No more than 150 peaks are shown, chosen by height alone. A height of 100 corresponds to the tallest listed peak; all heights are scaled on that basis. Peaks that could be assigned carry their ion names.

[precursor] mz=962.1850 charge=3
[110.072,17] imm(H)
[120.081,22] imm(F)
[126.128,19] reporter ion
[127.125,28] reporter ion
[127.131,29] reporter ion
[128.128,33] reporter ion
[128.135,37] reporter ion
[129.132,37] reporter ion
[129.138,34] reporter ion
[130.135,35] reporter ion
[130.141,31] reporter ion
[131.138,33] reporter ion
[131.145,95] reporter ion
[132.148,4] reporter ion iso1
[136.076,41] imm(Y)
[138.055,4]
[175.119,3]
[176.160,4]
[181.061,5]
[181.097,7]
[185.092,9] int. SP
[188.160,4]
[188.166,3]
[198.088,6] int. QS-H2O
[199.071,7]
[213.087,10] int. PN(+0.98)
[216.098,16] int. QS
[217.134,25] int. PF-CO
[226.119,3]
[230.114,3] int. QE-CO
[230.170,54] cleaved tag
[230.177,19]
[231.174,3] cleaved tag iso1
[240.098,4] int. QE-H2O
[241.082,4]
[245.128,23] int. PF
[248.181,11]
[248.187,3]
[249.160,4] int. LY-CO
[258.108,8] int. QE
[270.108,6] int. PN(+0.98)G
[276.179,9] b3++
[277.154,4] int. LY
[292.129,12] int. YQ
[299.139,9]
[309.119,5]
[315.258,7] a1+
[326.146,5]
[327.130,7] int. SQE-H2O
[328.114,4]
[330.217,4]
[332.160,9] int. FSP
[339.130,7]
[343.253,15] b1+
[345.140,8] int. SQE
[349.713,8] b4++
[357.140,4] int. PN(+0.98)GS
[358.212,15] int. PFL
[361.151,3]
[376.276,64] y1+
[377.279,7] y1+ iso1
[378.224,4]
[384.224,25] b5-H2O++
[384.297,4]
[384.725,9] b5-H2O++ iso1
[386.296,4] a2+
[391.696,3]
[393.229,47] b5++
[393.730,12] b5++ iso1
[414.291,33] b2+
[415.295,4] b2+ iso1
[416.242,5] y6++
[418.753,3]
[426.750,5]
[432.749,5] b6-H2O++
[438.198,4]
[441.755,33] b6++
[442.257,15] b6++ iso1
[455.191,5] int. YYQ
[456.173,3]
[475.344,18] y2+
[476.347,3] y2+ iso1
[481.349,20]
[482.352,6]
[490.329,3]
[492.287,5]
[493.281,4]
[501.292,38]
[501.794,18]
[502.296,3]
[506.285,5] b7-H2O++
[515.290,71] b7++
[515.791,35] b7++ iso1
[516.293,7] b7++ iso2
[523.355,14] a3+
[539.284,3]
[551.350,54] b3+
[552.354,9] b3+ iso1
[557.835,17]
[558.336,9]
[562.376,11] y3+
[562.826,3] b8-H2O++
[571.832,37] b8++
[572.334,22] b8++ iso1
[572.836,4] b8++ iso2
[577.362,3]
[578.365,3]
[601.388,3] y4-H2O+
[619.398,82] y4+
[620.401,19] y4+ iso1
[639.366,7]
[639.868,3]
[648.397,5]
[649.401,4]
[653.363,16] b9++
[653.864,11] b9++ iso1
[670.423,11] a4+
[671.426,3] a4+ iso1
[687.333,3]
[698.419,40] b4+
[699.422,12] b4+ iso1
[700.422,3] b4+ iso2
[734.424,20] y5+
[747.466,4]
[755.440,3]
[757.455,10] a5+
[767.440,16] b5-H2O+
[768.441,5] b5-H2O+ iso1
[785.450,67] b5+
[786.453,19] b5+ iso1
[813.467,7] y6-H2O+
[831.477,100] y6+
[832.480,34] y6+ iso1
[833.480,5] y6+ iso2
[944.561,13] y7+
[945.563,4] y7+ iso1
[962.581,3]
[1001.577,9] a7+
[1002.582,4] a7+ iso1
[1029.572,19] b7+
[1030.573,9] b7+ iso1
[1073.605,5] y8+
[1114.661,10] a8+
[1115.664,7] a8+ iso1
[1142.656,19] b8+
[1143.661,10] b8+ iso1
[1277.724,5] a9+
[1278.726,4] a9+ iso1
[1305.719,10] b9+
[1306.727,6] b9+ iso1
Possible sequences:
* (+229.16)-LAHFSPFLYYQSQELPN(+0.98)GSVK(+229.16) (confidence 99%)
Mods: a TMT 6/10/11-plex tag on the N-terminus, deamidation on N17 and a TMT 6/10/11-plex tag on K21; Chemical formula: C130[13C]8H204N28[15N]2O37; Error: +4.1 ppm; Bond coverage: 17 of 20

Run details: Derived from Homo sapiens. Sample details: run type: fraction series; material: cells; fraction: 8. Proteins were proteolysed with trypsin. Acquisition: HCD on Q Exactive HF.